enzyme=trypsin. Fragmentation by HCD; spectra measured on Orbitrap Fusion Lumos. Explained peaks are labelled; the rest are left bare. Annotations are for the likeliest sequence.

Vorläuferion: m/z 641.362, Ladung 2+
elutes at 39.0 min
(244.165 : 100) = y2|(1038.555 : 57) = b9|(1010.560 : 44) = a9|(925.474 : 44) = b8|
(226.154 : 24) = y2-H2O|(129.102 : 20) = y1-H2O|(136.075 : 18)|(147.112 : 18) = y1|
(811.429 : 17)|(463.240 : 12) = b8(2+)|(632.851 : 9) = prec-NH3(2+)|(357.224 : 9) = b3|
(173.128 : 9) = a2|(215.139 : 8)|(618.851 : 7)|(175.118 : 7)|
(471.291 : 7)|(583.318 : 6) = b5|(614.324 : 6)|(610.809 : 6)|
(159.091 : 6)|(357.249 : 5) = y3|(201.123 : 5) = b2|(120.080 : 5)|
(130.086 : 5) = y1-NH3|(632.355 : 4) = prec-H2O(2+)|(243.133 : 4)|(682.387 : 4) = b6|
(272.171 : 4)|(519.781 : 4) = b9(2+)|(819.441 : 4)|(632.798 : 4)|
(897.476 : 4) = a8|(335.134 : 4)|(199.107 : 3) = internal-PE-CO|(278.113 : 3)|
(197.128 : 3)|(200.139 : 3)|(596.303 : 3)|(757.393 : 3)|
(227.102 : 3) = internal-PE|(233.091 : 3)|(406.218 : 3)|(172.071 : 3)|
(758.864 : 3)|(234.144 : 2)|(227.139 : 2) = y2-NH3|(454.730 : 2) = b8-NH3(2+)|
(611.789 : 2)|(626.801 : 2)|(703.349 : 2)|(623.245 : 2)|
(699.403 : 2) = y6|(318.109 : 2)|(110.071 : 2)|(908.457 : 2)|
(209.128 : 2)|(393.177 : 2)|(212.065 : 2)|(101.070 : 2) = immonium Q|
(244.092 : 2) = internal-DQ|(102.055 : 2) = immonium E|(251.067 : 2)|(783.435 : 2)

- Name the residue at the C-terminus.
  Residue: lysine (K).

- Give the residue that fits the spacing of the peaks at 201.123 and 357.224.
  The step is 156.101; arginine (R) has residue mass 156.101 and matches it.

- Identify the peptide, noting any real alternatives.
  {"LSRPEVDQLPK": "high, 99%"}